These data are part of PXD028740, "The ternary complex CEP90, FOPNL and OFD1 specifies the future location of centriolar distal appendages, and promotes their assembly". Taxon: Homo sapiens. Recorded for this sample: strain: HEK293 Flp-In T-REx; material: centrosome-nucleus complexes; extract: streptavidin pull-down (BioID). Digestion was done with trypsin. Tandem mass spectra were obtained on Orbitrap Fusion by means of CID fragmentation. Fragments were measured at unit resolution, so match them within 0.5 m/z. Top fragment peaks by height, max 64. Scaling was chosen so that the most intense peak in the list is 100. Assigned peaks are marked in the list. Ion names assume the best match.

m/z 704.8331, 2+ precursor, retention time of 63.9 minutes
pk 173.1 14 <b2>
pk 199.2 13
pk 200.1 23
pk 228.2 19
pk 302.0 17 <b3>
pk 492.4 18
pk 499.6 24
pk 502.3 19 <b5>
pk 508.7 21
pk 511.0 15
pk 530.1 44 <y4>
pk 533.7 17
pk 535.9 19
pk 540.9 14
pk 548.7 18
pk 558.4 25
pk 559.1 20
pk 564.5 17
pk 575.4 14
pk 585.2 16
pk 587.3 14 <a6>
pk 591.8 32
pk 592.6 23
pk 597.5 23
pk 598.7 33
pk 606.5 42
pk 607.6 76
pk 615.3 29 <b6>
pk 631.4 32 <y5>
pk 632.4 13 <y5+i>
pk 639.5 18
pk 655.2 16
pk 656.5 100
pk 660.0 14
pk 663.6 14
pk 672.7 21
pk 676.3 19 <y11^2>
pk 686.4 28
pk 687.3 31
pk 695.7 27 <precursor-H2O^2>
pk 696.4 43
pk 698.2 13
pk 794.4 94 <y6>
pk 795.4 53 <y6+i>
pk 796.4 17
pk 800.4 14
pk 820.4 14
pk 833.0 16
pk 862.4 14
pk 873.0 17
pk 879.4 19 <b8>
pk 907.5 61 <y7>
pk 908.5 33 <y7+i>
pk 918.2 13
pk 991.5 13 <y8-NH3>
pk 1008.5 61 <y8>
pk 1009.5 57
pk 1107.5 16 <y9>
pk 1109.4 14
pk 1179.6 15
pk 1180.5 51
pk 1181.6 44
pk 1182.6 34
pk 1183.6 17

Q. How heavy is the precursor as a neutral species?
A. Taking the proton mass 1.00728 off the m/z and then multiplying by 2 gives 1407.652 Da.

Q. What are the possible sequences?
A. GDEVTLYTPEER [confident]

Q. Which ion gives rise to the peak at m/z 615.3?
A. The peak at m/z 615.3 is b6: the first 6 residues (GDEVTL), charge 1+.

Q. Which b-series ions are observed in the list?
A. b2, b3, b5, b6 and b8.

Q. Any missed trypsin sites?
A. Missed cleavages: none.